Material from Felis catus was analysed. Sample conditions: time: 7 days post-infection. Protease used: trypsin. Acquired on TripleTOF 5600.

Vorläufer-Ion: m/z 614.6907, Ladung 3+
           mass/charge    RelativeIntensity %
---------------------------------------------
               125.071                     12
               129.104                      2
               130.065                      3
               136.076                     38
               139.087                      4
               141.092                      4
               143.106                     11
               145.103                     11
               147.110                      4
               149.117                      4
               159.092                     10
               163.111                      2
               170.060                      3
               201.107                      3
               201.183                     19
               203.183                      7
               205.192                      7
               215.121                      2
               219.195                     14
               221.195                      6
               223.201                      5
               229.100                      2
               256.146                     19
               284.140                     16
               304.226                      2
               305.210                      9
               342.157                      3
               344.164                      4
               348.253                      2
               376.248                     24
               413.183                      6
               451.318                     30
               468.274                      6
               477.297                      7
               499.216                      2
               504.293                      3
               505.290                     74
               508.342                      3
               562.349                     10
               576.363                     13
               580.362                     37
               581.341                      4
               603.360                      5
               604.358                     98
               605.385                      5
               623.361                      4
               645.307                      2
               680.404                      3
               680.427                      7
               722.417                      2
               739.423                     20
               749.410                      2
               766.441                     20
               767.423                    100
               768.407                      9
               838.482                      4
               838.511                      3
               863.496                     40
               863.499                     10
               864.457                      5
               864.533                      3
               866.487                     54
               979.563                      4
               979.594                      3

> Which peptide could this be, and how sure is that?
[+304.2054]-AEVYVIPWEK[+304.2054]
How sure: 0.99

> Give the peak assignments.
136.076 imm. Y, 159.092 imm. W, 256.146 int(PW-CO), 284.140 int(PW), 305.210 intact tag, 348.253 a1, 376.248 b1, 413.183 int(PWE), 451.318 y1, 477.297 a2, 505.290 b2, 562.349 y2-H2O, 576.363 a3, 580.362 y2, 604.358 b3, 739.423 a4, 749.410 b4-H2O, 766.441 y3, 767.423 b4, 863.496 y4, 866.487 b5, 979.563 b6

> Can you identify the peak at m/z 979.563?
m/z 979.563: b6, the first 6 residues (AEVYVI), charge 1+.

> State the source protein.
Cystatin kininogen-type domain-containing protein (KNG1, A0ABI7ZEX4), residues 353 to 362.